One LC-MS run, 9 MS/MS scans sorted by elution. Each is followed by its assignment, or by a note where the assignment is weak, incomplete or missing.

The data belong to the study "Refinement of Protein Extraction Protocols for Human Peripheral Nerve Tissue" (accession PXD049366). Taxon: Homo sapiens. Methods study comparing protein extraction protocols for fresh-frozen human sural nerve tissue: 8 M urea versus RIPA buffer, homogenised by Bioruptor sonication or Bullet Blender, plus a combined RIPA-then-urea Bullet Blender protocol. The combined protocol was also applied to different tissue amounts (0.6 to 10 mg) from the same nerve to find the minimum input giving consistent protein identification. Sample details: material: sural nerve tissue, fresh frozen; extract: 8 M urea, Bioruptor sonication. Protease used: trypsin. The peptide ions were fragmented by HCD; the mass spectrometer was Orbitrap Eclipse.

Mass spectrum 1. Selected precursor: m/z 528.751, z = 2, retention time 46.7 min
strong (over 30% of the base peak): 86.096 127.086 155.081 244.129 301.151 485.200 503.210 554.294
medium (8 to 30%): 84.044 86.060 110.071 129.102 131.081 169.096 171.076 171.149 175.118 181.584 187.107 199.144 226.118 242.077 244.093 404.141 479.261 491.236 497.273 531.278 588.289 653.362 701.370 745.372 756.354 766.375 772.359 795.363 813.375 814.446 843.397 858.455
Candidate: GSDGSVGPVGPAG
Estimated confidence: 0.90
Mods: none
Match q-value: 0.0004
Specificity: one end was not made by the enzyme
Peak assignments:
- 127.09: internal GP-28
- 155.08: internal GP
- 169.10: internal PA
- 187.11: internal SV
- 226.12: y3-18
- 242.08: b3-18
- 244.13: y3
- 301.15: y4
- 404.14: b5
- 485.20: b6-18
- 497.27: y6
- 503.21: b6
- 554.29: y7
- 653.36: y8
- 756.35: b9
- 795.36: b10-18
- 813.38: b10

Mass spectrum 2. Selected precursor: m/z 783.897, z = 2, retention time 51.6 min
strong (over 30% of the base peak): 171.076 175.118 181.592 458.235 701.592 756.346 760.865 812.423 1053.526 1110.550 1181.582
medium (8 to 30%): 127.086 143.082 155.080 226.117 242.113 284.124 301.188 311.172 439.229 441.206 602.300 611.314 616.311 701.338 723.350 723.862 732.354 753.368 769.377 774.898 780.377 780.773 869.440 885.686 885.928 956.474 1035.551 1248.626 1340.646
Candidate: GAVGTAGPSGPSGLPGER
Estimated confidence: 0.90
Mods: none
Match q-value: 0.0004
Specificity: one end was not made by the enzyme
Peak assignments:
- 127.09: internal GP-28
- 155.08: internal GP
- 175.12: y1
- 226.12: internal AGP
- 242.11: internal GPS
- 284.12: internal PGE
- 439.23: b6-18
- 441.21: y4-17
- 458.24: y4
- 611.31: b8
- 774.90: parent-18^2
- 812.42: y8
- 869.44: y9
- 956.47: y10
- 1053.53: y11
- 1110.55: y12
- 1181.58: y13

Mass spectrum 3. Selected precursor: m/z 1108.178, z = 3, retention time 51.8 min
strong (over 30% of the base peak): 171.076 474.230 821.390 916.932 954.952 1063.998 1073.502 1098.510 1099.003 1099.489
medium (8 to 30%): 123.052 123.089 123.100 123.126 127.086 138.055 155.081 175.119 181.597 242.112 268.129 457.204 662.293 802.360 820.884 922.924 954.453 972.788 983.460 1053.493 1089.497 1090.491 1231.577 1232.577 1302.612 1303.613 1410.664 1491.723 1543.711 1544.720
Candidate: RVEVSEDFGVGQEITSYTAQEPDTFMEQ[+0.9840]K via the M+1 peak
Estimated confidence: 0.15
Alternatives: RVEVSEDFGVGQEITSYTAQEPDTFMEQK via the M+2 peak (0.15); RVEVSEDFGVGQEITSYTAQ[+0.9840]EPDTFMEQK via the M+1 peak (0.10)
Peak assignments under the best match:
- 1090.49: b20-17^2
- 1099.00: b20^2
- 1303.61: b12

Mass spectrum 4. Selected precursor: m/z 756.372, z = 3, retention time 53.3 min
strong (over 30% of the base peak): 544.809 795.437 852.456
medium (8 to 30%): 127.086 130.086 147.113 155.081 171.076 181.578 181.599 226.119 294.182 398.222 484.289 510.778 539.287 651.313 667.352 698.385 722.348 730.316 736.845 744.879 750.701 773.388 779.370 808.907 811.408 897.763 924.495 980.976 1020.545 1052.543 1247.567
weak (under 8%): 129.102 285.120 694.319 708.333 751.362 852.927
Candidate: GEGGPPGVAGPP[+15.9949]GGSGPAGPP[+15.9949]GPQGVK
Estimated confidence: 0.35
Peak assignments:
- 127.09: internal GP-28
- 129.10: y1-18
- 130.09: y1-17
- 147.11: y1
- 155.08: internal GP
- 171.08: internal P[+15.9949]G
- 226.12: internal PQ
- 398.22: y8^2
- 510.78: y11^2
- 539.29: y12^2
- 651.31: b8
- 698.39: y7
- 722.35: b9
- 744.88: y17^2
- 750.70: parent-17^3
- 773.39: y18^2
- 779.37: b10
- 795.44: y8
- 808.91: y19^2
- 852.46: y9
- 1020.55: y11
- 1247.57: b16

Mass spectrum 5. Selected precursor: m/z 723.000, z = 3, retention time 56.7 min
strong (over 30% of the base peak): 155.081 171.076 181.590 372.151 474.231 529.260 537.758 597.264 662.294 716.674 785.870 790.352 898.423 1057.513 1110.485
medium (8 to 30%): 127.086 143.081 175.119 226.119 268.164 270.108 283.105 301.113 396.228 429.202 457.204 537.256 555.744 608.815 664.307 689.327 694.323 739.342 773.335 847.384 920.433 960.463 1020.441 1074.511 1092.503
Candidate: GDAGAPGAP[+15.9949]GSQGAPGLQGMP[+15.9949]GER
Estimated confidence: 0.35
Peak assignments:
- 127.09: internal PG-28
- 143.08: internal P[+15.9949]G-28
- 155.08: internal PG
- 171.08: internal P[+15.9949]G
- 175.12: y1
- 226.12: internal GAP
- 268.16: internal PGL
- 283.11: b4-18
- 301.11: b4
- 372.15: b5
- 396.23: internal PGLQ
- 457.20: y4-17
- 474.23: y4
- 529.26: y10^2
- 597.26: b8
- 662.29: y6
- 785.87: y16^2
- 790.35: y7
- 898.42: y19^2
- 960.46: y9
- 1057.51: y10
- 1110.49: b14

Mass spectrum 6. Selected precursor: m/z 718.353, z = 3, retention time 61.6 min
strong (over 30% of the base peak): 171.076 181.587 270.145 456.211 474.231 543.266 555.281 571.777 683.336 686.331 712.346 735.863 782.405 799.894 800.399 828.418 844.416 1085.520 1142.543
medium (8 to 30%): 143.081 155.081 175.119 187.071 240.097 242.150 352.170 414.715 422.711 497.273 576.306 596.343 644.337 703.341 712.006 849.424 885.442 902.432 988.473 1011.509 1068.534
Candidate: GEP[+15.9949]GVVGAVGTAGP[+15.9949]SGPSGLP[+15.9949]GER
Estimated confidence: 0.40
Alternatives: GEP[+15.9949]GVVGAVGTAGPSGP[+15.9949]SGLP[+15.9949]GER (0.30)
Peak assignments under the best match:
- 143.08: internal P[+15.9949]G-28
- 155.08: internal GP
- 171.08: internal P[+15.9949]G
- 175.12: y1
- 187.07: b2
- 270.15: internal P[+15.9949]GV
- 414.72: y8^2
- 456.21: b5
- 474.23: y4
- 497.27: internal P[+15.9949]GVVGA
- 543.27: y11^2
- 555.28: b6
- 571.78: y12^2
- 644.34: y6
- 683.34: b8
- 686.33: y15^2
- 712.35: parent-18^3
- 735.86: y16^2
- 782.41: b9
- 799.89: y18^2
- 800.40: y18^2 isotope
- 828.42: y8
- 849.42: y19^2
- 885.44: y9
- 1011.51: b12
- 1068.53: b13
- 1085.52: y11
- 1142.54: y12

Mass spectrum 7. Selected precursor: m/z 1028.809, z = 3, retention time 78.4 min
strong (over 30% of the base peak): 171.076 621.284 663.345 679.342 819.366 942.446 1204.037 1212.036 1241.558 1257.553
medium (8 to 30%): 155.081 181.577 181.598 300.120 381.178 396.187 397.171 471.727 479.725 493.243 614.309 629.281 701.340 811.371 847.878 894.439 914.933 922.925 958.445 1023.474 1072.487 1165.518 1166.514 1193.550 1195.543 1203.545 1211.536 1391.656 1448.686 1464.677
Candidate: GLP[+15.9949]GPP[+15.9949]GAPGPQGFQGPP[+15.9949]GEP[+15.9949]GEP[+15.9949]GASGPMGPR
Estimated confidence: 0.15
Alternatives: GLP[+15.9949]GPPGAP[+15.9949]GPQGFQGPP[+15.9949]GEP[+15.9949]GEP[+15.9949]GASGPMGPR (0.10); GLPGPP[+15.9949]GAP[+15.9949]GPQGFQGPP[+15.9949]GEP[+15.9949]GEP[+15.9949]GASGPMGPR (0.10)
Peak assignments under the best match:
- 300.12: internal P[+15.9949]GE
- 381.18: internal P[+15.9949]GPP[+15.9949]
- 396.19: internal QGPP[+15.9949]
- 397.17: internal PP[+15.9949]GE
- 471.73: y10^2
- 493.24: internal PP[+15.9949]GAPG
- 614.31: y6
- 621.28: y13^2
- 679.34: b8
- 701.34: y7
- 819.37: y17^2
- 847.88: y18^2
- 942.45: y10
- 1203.55: y25^2
- 1204.04: y25^2 isotope
- 1241.56: y13

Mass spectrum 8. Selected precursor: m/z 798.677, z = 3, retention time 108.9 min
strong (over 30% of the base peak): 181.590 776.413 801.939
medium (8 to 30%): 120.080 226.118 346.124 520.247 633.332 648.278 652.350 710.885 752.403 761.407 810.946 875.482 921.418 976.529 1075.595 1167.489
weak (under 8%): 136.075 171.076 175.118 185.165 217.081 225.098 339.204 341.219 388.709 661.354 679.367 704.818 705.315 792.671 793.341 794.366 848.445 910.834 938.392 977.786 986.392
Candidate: EGYC[+57.0215]FTEVLQN[+0.9840]MC[+57.0215]QIGSSNR
Estimated confidence: 0.85
Mods: carbamidomethylation on C4, deamidation on N11 and carbamidomethylation on C13
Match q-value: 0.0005
Peak assignments:
- 120.08: imm(F)
- 136.08: imm(Y)
- 175.12: y1
- 520.25: y5
- 633.33: y6
- 648.28: y11^2
- 704.82: y12^2
- 705.32: y12^2 isotope
- 792.67: parent-18^3
- 921.42: y8
- 986.39: b8
- 1167.49: y10

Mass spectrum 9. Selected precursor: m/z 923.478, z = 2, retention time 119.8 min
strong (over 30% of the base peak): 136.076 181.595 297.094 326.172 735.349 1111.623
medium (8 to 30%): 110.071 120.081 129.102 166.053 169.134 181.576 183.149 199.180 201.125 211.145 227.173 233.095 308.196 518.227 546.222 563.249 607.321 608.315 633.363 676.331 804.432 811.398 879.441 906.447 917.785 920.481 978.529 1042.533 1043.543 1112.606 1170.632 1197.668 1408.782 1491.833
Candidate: LDGNYLKPPIPLDLMM[+15.9949]
Estimated confidence: 0.75
Alternatives: LDGNYLKPPIPLDLM[+15.9949]M (0.15)
Peak assignments under the best match:
- 136.08: imm(Y)
- 166.05: y1
- 201.13: a2
- 233.10: y2-64
- 297.09: y2
- 308.20: internal PPI
- 326.17: internal PLD
- 546.22: b5-17
- 563.25: b5
- 633.36: y11-18^2
- 676.33: b6
- 735.35: y6
- 804.43: b7
- 1042.53: y9
- 1043.54: y9 isotope
- 1111.62: b10
- 1170.63: y10